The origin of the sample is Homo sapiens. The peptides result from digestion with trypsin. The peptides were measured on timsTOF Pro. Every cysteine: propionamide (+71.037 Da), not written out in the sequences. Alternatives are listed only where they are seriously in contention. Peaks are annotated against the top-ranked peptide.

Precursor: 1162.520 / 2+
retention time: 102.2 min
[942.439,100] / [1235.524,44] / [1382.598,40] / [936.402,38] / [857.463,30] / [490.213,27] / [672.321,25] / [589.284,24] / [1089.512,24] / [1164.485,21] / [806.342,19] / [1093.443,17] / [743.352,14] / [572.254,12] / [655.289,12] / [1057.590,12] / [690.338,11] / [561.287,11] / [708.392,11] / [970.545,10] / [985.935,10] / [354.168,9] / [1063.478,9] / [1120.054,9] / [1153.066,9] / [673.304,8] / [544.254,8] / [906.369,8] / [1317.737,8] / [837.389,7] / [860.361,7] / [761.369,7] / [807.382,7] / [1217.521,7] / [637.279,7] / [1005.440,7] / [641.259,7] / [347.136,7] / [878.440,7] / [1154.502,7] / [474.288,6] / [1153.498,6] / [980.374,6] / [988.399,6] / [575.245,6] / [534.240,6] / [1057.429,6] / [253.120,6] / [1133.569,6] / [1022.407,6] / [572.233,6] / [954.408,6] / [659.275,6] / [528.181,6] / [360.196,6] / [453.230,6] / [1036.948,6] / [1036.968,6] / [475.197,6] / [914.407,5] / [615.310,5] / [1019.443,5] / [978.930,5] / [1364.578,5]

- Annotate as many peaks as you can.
  253.120,y2
354.168,y3
453.230,y4
942.439,y8
1089.512,y9
572.233,b5
659.275,b6
806.342,b7
1022.407,b9
1093.443,b10
1164.485,b11
1235.524,b12
1382.598,b13
641.259,b6-H2O
1217.521,b12-H2O
1364.578,b13-H2O
1153.498,precursor-H2O++
490.213,internal-FPMN
589.284,internal-PMNFV

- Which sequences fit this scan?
  * IPDDMSFSEAAAFPMNFVTAY | high